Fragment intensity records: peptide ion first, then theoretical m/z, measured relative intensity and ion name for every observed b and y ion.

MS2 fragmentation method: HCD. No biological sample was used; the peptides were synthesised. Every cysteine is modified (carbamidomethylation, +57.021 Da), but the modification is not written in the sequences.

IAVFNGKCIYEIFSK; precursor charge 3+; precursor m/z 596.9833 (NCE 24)
1. mz:147.113 intensity:3 ion:y1
2. mz:185.128 intensity:36 ion:b2
3. mz:234.145 intensity:2 ion:y2
4. mz:284.197 intensity:7 ion:b3
5. mz:381.213 intensity:3 ion:y3
6. mz:393.705 intensity:3 ion:y6^2
7. mz:445.731 intensity:4 ion:b8^2
8. mz:494.297 intensity:2 ion:y4
9. mz:530.263 intensity:4 ion:y8^2
10. mz:622.821 intensity:5 ion:y10^2
11. mz:623.340 intensity:6 ion:y5
12. mz:648.326 intensity:2 ion:b11^2
13. mz:679.842 intensity:15 ion:y11^2
14. mz:753.376 intensity:50 ion:y12^2
15. mz:786.403 intensity:13 ion:y6
16. mz:802.911 intensity:100 ion:y13^2
17. mz:838.429 intensity:62 ion:y14^2
18. mz:890.455 intensity:3 ion:b8
19. mz:899.487 intensity:2 ion:y7
20. mz:1003.539 intensity:2 ion:b9
21. mz:1059.518 intensity:3 ion:y8

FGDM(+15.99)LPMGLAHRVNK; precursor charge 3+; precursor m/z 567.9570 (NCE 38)
1. mz:147.113 intensity:36 ion:y1
2. mz:205.097 intensity:48 ion:b2
3. mz:261.156 intensity:24 ion:y2
4. mz:320.124 intensity:100 ion:b3
5. mz:327.196 intensity:7 ion:y5^2
6. mz:360.224 intensity:9 ion:y3
7. mz:362.714 intensity:10 ion:y6^2
8. mz:419.256 intensity:4 ion:y7^2
9. mz:447.767 intensity:24 ion:y8^2
10. mz:467.159 intensity:11 ion:b4
11. mz:513.287 intensity:13 ion:y9^2
12. mz:516.325 intensity:28 ion:y4
13. mz:561.814 intensity:74 ion:y10^2
14. mz:580.244 intensity:8 ion:b5
15. mz:618.356 intensity:14 ion:y11^2
16. mz:653.384 intensity:59 ion:y5
17. mz:691.873 intensity:5 ion:y12^2
18. mz:724.421 intensity:85 ion:y6
19. mz:749.387 intensity:11 ion:y13^2
20. mz:777.898 intensity:7 ion:y14^2
21. mz:837.505 intensity:18 ion:y7
22. mz:865.358 intensity:3 ion:b8
23. mz:894.527 intensity:88 ion:y8
24. mz:1025.567 intensity:25 ion:y9
25. mz:1122.620 intensity:66 ion:y10
26. mz:1235.704 intensity:3 ion:y11

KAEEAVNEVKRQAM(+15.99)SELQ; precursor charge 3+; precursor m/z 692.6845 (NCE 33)
1. mz:147.076 intensity:100 ion:y1
2. mz:200.139 intensity:6 ion:b2
3. mz:260.160 intensity:33 ion:y2
4. mz:329.182 intensity:5 ion:b3
5. mz:371.690 intensity:1 ion:b7^2
6. mz:436.211 intensity:2 ion:b8^2
7. mz:458.225 intensity:5 ion:b4
8. mz:529.262 intensity:9 ion:b5
9. mz:603.319 intensity:2 ion:y10^2
10. mz:627.844 intensity:4 ion:b11^2
11. mz:628.330 intensity:13 ion:b6
12. mz:691.873 intensity:3 ion:b12^2
13. mz:724.862 intensity:1 ion:y12^2
14. mz:727.392 intensity:6 ion:b13^2
15. mz:742.373 intensity:5 ion:b7
16. mz:774.396 intensity:2 ion:y13^2
17. mz:800.909 intensity:7 ion:b14^2
18. mz:809.914 intensity:4 ion:y14^2
19. mz:844.425 intensity:4 ion:b15^2
20. mz:871.416 intensity:8 ion:b8
21. mz:874.436 intensity:3 ion:y15^2
22. mz:908.947 intensity:24 ion:b16^2
23. mz:938.957 intensity:3 ion:y16^2
24. mz:965.489 intensity:11 ion:b17^2
25. mz:970.484 intensity:3 ion:b9
26. mz:974.476 intensity:7 ion:y17^2
27. mz:978.467 intensity:1 ion:y8
28. mz:1106.562 intensity:2 ion:y9
29. mz:1254.680 intensity:1 ion:b11

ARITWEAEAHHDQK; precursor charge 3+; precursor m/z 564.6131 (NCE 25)
1. mz:147.113 intensity:4 ion:y1
2. mz:275.171 intensity:26 ion:y2
3. mz:332.662 intensity:4 ion:y5^2
4. mz:368.180 intensity:8 ion:y6^2
5. mz:379.203 intensity:1 ion:b6^2
6. mz:390.198 intensity:3 ion:y3
7. mz:414.722 intensity:1 ion:b7^2
8. mz:432.702 intensity:1 ion:y7^2
9. mz:442.277 intensity:1 ion:b4
10. mz:468.220 intensity:8 ion:y8^2
11. mz:479.243 intensity:1 ion:b8^2
12. mz:527.257 intensity:7 ion:y4
13. mz:583.291 intensity:7 ion:b10^2
14. mz:628.357 intensity:4 ion:b5
15. mz:651.821 intensity:4 ion:b11^2
16. mz:664.316 intensity:6 ion:y5
17. mz:709.334 intensity:100 ion:b12^2
18. mz:732.847 intensity:1 ion:y12^2
19. mz:735.353 intensity:4 ion:y6
20. mz:757.399 intensity:8 ion:b6
21. mz:773.363 intensity:14 ion:b13^2
22. mz:828.436 intensity:4 ion:b7
23. mz:864.396 intensity:3 ion:y7
24. mz:935.433 intensity:1 ion:y8
25. mz:957.479 intensity:6 ion:b8
26. mz:1028.516 intensity:4 ion:b9
27. mz:1165.575 intensity:1 ion:b10

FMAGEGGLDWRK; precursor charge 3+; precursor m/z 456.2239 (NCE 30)
1. mz:147.113 intensity:4 ion:y1
2. mz:245.150 intensity:4 ion:y3^2
3. mz:279.116 intensity:13 ion:b2
4. mz:302.664 intensity:1 ion:y4^2
5. mz:303.214 intensity:5 ion:y2
6. mz:359.206 intensity:4 ion:y5^2
7. mz:387.716 intensity:5 ion:y6^2
8. mz:416.227 intensity:36 ion:y7^2
9. mz:480.749 intensity:17 ion:y8^2
10. mz:489.293 intensity:47 ion:y3
11. mz:509.259 intensity:50 ion:y9^2
12. mz:544.778 intensity:100 ion:y10^2
13. mz:604.320 intensity:27 ion:y4
14. mz:610.298 intensity:20 ion:y11^2
15. mz:717.404 intensity:9 ion:y5
16. mz:774.426 intensity:15 ion:y6
17. mz:831.447 intensity:52 ion:y7
18. mz:960.490 intensity:11 ion:y8
19. mz:1017.511 intensity:17 ion:y9
20. mz:1088.548 intensity:3 ion:y10

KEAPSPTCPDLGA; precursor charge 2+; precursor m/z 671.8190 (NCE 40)
1. mz:147.076 intensity:87 ion:y2
2. mz:258.145 intensity:20 ion:b2
3. mz:260.160 intensity:31 ion:y3
4. mz:305.663 intensity:2 ion:b6^2
5. mz:329.182 intensity:60 ion:b3
6. mz:356.187 intensity:9 ion:b7^2
7. mz:375.187 intensity:4 ion:y4
8. mz:426.235 intensity:12 ion:b4
9. mz:472.240 intensity:44 ion:y5
10. mz:513.267 intensity:100 ion:b5
11. mz:610.320 intensity:5 ion:b6
12. mz:632.271 intensity:8 ion:y6
13. mz:711.367 intensity:38 ion:b7
14. mz:830.371 intensity:5 ion:y8
15. mz:871.398 intensity:44 ion:b8
16. mz:1083.478 intensity:60 ion:b10